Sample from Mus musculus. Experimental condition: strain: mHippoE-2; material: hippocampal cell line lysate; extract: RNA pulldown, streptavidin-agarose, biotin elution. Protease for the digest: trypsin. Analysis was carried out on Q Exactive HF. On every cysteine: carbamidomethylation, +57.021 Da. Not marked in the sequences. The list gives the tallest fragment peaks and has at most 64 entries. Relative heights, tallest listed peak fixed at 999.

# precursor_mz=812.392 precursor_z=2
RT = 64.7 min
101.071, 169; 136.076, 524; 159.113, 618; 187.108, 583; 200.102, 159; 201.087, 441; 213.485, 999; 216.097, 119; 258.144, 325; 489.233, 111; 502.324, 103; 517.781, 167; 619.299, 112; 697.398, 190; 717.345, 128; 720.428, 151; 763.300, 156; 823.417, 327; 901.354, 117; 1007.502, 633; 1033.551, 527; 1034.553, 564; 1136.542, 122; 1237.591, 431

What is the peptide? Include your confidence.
{"SVAETEN(deam)GDAFLELK": "very likely"}

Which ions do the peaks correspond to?
159.11  a2
187.11  b2
258.14  b3
502.32  y4
619.30  y11^2+
720.43  y6
1007.50  y9
1136.54  y10
1237.59  y11